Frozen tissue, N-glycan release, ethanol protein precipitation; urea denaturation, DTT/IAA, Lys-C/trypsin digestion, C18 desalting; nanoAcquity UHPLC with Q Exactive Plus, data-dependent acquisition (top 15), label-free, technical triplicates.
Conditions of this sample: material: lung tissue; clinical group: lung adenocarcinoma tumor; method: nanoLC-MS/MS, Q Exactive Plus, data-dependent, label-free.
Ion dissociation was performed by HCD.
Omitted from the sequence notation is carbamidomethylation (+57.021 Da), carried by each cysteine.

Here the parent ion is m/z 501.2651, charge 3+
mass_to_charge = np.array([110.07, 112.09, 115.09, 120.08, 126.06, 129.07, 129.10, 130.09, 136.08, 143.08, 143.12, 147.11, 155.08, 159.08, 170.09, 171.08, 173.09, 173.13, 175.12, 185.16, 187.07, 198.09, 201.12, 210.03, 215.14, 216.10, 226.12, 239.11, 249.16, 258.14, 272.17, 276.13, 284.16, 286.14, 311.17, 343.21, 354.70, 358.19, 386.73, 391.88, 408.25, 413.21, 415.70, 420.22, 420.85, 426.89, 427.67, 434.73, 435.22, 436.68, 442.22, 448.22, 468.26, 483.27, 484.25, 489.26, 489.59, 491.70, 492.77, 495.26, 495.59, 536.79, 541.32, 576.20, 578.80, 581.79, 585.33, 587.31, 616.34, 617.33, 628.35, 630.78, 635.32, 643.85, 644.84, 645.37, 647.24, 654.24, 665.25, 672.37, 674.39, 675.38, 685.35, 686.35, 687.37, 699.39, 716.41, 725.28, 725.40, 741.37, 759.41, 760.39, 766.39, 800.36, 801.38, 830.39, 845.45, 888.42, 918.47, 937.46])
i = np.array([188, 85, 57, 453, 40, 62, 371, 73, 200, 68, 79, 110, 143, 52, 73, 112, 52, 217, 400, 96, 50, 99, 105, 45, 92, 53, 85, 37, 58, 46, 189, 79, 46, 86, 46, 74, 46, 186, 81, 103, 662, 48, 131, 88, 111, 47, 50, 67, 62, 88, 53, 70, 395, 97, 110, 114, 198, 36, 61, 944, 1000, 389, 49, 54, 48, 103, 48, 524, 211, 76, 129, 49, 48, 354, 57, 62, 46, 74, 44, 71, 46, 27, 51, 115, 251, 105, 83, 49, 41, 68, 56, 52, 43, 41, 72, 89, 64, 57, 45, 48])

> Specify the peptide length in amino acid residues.
13 residues long.

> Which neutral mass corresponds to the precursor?
The expression (m/z − 1.00728) × 3 evaluates to 1500.773 Da.

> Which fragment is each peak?
175.12 y(1) +R, 420.22 y(4) +SAS, 616.34 y(6) +PV, 386.73 y(7)++ +R, 468.26 y(8)++ +Y, 536.79 y(9)++ +H, 587.31 y(10)++ +T, 391.88 y(10)+++, 643.85 y(11)++ +I, 687.37 y(12)++ +S, 216.10 b(2) +QS, 918.47 y(8)-NH3, 578.80 y(10)-NH3++, 198.09 b(2)-H2O, 311.17 b(3)-H2O, 413.21 b(4)-NH3, 434.73 b(7)-H2O++, 435.22 b(7)-NH3++, 495.26 prec-H2O+++, 495.59 prec-NH3+++, 159.08 internal SA, 173.13 internal SI-CO, 201.12 internal SI, 215.14 internal IT, 239.11 internal TH, 258.14 internal VSA, 284.16 internal PVS, 110.07 imm H, 112.09 imm R-NH3, 136.08 imm Y

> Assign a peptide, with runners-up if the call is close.
* QSITHYRPVSASR: 0.99